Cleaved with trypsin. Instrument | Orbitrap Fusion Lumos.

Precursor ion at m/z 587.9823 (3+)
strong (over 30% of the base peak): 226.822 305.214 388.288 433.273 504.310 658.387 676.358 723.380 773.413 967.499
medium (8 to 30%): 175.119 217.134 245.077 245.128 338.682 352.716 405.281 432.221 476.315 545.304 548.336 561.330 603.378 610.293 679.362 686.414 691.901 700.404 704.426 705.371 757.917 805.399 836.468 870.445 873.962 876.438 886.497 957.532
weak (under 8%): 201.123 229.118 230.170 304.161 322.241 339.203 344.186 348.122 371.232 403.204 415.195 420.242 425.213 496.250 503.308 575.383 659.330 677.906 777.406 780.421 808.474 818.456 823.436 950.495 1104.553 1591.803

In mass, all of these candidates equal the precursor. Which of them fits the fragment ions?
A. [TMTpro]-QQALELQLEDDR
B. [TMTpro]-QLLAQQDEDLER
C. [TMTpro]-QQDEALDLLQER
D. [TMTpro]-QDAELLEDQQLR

Candidate C, [TMTpro]-QQDEALDLLQER.

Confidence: almost certain, 99%
Identified fragments: {"b1": 433.273, "y6": 773.413, "intact tag": 305.214, "y5": 658.387, "b3": 676.358, "y4": 545.304, "b4": 805.399, "b5": 876.438, "y7": 886.497, "b2": 561.330, "y3": 432.221, "y1": 175.119, "y8": 957.532, "a1": 405.281, "b7": 1104.553, "y2": 304.161, "y3-NH3": 415.195, "b3-NH3": 659.330, "a4": 777.406}
Likely also present: [TMTpro]-QAVTMDK[TMTpro]PFLNAYSR [z=4] - y3 425.213, y4 496.250, b2 504.310, b3 603.378, y5 610.293, b4 704.426, y6 723.380, y7 870.445, b6 950.495, y8 967.499